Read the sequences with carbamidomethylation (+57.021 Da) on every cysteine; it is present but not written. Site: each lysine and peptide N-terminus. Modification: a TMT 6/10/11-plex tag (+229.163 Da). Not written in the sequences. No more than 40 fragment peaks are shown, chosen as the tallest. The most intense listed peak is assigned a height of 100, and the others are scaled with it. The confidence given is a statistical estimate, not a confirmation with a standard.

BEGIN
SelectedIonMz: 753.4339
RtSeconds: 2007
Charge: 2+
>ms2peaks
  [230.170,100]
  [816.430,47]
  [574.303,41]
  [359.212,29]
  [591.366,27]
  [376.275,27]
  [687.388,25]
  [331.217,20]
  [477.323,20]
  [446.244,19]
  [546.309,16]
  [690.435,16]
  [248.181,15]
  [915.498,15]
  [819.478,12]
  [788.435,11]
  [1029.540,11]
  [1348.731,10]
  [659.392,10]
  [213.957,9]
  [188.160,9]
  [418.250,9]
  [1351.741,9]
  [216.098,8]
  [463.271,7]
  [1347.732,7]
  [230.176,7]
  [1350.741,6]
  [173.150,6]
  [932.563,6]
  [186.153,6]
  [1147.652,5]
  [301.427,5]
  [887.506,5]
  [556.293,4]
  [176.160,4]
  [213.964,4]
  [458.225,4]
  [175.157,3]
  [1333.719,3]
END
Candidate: ESQLEVNTK
Estimated confidence: 99%
PTMs: only the fixed ones | Formula: C59[13C]8H114N14[15N]2O22 | Backbone bonds with an ion: 8 of 8 | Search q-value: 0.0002 | Precursor neutral mass: 1504.853 Da | Order not fixed by the main ion series: none
Ions assigned: int SQ at 216.098, intact tag at 230.170, a1 at 331.217, b1 at 359.212, y1 at 376.275, a2 at 418.250, b2 at 446.244, int SQLE at 458.225, y2 at 477.323, a3 at 546.309, b3-H2O at 556.293, b3 at 574.303, y3 at 591.366, a4 at 659.392, b4 at 687.388, y4 at 690.435, a5 at 788.435, b5 at 816.430, y5 at 819.478, a6 at 887.506, b6 at 915.498, y6 at 932.563, b7 at 1029.540, y8 at 1147.652

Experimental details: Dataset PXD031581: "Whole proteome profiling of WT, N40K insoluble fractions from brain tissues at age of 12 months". The biological material was derived from Mus musculus. Sample details: run type: fraction series; material: hippocampus; time: 12 months of age; extract: RIPA-insoluble fraction (8 M urea, 2% SDS); tmt mix: wild type and N40K transgenic; fraction: 30. The sample was digested using trypsin. Spectra from Q Exactive HF, fragmentation method HCD.